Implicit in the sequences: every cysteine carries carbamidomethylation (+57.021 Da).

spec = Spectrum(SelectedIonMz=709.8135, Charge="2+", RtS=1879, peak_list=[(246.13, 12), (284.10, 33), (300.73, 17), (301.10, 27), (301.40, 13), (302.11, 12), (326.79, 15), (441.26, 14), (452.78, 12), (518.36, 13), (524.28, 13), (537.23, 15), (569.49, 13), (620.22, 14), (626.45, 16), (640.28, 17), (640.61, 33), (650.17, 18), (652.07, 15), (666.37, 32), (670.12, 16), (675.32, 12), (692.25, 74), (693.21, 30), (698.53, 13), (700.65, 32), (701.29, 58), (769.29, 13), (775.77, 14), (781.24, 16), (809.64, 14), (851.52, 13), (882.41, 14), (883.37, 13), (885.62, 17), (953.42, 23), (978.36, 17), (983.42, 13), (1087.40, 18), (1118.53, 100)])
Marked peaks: y_3 441.26 | b_5 537.23 | y_5 640.61 | b_6 650.17 | precursor-H2O++ 701.29 | y_6 769.29 | y_7 882.41 | y_8 953.42 | b_9 978.36
ID: YTSNAIEAQM[Oxidation]M[Oxidation]K [0.99]
Mods: oxidation on M10 and oxidation on M11
Share of listed intensity explained: 24%
Species: Prymnesium parvum
Neutral mass: 1417.612 Da

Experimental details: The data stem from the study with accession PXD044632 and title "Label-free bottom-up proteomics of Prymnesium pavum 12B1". Organism of origin: Prymnesium parvum. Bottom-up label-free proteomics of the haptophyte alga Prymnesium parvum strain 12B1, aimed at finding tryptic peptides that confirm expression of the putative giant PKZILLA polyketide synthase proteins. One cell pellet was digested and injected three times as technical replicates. The proteins were cleaved with trypsin. Precursors were fragmented using CID; instrument: Orbitrap Fusion. Low-resolution MS/MS; allow 0.5 m/z on fragment masses.